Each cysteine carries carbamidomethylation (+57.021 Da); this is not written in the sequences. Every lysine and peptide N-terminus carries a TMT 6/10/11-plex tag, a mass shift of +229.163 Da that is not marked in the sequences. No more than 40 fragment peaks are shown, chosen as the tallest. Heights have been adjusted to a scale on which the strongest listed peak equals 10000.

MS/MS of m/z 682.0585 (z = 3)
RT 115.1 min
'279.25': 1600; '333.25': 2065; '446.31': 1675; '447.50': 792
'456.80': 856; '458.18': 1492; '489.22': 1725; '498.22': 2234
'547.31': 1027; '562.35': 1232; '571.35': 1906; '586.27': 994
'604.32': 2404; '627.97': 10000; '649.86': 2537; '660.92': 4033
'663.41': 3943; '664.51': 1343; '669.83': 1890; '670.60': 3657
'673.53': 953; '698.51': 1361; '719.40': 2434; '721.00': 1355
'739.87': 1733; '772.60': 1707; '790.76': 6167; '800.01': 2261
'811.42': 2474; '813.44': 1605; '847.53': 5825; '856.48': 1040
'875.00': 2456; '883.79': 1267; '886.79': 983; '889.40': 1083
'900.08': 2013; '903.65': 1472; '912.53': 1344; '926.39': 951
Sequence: QQVLLTTQLADGTLSAR (prob. 0.99)
Elemental formula: C85[13C]4H155N24[15N]O29
Error: +0.5 ppm
Intensity explained: 52%
Cleavages seen: 11 of 16
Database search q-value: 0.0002
Protein match: PH domain-containing protein (PAPYR_3037, A0ABQ8UTV2)
Observed mass: 2043.154 Da
Residues the ladder does not order: Q1-L4, T7-Q8, A16-R17
Peaks accounted for:
y3	333.25
y4	446.31
y5	547.31
b8^2	571.35
y6-18	586.27
y6	604.32
b9^2	627.97
b10^2	663.41
b4	698.51
y7	719.40
b11^2	721.00
b13^2	800.01
b5	811.42
b14-18^2	847.53
b14^2	856.48
b15^2	900.08
y9	903.65
b6	912.53

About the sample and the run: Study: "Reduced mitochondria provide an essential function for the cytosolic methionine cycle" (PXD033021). The sample comes from Paratrimastix pyriformis. The sample: material: cells; tmt channels: differential centrifugation subcellular fractions (LOPIT). Enzyme: trypsin. MS/MS on Orbitrap Fusion, fragmentation by CID. Fragments were measured at unit resolution, so match them within 0.5 m/z.